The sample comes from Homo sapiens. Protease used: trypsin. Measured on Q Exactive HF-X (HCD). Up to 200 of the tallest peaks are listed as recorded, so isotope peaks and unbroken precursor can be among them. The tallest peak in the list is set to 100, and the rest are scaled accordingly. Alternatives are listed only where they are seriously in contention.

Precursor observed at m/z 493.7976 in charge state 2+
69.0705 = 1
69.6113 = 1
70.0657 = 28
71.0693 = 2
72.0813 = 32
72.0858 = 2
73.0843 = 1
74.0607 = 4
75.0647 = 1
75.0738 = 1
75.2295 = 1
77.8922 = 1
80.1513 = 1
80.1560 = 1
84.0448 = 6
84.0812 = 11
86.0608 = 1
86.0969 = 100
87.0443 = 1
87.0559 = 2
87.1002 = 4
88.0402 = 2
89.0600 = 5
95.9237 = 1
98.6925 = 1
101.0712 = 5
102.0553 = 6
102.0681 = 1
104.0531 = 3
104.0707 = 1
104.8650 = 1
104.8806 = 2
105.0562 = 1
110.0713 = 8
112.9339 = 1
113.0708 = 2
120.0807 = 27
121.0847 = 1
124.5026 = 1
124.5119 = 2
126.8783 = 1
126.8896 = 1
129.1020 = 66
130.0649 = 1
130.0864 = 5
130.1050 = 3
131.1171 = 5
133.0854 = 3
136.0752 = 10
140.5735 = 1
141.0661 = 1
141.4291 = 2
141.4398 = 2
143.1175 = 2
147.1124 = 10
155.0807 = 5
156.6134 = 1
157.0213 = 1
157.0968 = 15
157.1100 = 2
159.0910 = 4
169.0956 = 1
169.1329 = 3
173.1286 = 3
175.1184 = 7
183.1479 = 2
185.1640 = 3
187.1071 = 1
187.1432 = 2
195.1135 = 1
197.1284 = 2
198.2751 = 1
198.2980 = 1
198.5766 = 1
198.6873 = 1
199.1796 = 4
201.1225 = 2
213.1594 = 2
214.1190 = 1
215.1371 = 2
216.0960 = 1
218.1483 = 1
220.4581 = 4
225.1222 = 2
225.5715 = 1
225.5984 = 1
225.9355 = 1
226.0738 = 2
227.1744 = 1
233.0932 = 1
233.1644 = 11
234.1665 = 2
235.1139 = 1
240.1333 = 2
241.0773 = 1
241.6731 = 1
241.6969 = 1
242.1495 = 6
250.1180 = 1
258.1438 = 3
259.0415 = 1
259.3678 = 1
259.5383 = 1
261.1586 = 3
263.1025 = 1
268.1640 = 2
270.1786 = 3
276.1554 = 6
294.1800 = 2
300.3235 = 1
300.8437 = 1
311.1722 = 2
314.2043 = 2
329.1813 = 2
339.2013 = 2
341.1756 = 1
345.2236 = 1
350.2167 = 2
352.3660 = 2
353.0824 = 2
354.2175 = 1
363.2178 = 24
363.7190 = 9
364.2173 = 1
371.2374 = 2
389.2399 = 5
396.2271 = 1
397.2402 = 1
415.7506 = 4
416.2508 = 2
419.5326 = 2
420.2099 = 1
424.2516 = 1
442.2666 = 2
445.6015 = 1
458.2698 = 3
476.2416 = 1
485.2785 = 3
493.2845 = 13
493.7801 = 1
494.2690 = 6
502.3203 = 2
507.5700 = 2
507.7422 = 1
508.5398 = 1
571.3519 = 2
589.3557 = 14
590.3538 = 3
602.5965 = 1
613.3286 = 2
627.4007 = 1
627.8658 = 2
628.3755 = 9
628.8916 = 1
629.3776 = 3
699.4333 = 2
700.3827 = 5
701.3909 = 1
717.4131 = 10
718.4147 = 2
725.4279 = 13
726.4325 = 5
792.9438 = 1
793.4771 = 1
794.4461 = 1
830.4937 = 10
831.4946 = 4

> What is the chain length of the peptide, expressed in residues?
It contains 9 residues.

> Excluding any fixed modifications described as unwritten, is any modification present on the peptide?
None to report.

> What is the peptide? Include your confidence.
GVLQSLIEK
Estimated confidence: 0.99

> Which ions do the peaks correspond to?
ion	m/z
y1	147.1124
y2	276.1554
y3	389.2399
y4	502.3203
y5	589.3557
y6	717.4131
y7	830.4937
y7 2+	415.7506
b2	157.0968
b3	270.1786
b5	485.2785
y1-NH3	130.0864
y2-H2O	258.1438
y5-H2O	571.3519
y6-NH3	700.3827
a2	129.1020
int. SL-CO	173.1286
int. VL-CO	185.1640
int. LI-CO	199.1796
int. SL	201.1225
int. VL	213.1594
int. QS	216.0960
int. LI	227.1744
int. LQ	242.1495
int. LQS-H2O	311.1722
int. SLI	314.2043
int. LQS	329.1813
int. LQSL	442.2666
imm V	72.0813
imm E-H2O	84.0448
imm K-NH3	84.0812
imm L/I	86.0969
imm Q	101.0712
imm E	102.0553
imm V isotope	73.0843
imm L/I isotope	87.1002
a2 isotope	130.1050
y7 2+ isotope	416.2508
y5 isotope	590.3538
y6-NH3 isotope	701.3909
y6 isotope	718.4147
y7 isotope	831.4946

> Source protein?
Protein strawberry notch homolog 1 (SBNO1, A3KN83), residues 659 to 667.

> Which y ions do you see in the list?
y1, y2, y3, y4, y5, y6 and y7.

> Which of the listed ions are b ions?
b2, b3 and b5.